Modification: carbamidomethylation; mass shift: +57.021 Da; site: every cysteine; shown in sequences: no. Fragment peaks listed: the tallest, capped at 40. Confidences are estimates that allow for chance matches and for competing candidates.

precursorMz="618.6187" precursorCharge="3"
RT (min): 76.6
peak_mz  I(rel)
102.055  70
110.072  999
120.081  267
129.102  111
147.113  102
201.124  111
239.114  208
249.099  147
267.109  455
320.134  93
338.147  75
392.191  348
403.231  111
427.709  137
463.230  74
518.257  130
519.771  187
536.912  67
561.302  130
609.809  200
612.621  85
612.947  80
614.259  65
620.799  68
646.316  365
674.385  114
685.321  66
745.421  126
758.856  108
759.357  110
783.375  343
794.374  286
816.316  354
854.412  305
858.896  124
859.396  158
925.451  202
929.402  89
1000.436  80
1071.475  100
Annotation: 102.06 -> Imm-E; 110.07 -> Imm-H; 120.08 -> Imm-F; 239.11 -> a2; 249.10 -> b2-H2O; 267.11 -> b2; 320.13 -> b3-H2O; 338.15 -> b3; 392.19 -> y6++; 403.23 -> y3; 427.71 -> y7++; 463.23 -> y8++; 518.26 -> y4; 519.77 -> y9++; 612.62 -> parent-H2O+++; 612.95 -> parent-NH3+++; 614.26 -> b5; 620.80 -> y11++; 646.32 -> y5; 685.32 -> y12++; 758.86 -> y13++; 759.36 -> y13++ isotope; 783.38 -> y6; 794.37 -> y14++; 816.32 -> b7; 854.41 -> y7; 858.90 -> y15++; 859.40 -> y15++ isotope; 925.45 -> y8; 929.40 -> b8; 1000.44 -> b9; 1071.48 -> b10
Assignment: HEAFESDLAAHQDRVE (confident, 99%)
Chemical formula: C78H116N24O29 | Precursor error: +0.1 ppm | Explained intensity: 87% | Bonds covered: 12 of 15 | Neutral mass: 1852.834 Da | Stretches of unproven order: S6-D7, R14-E16

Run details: Taxonomy: Homo sapiens. Peptides were fragmented with HCD.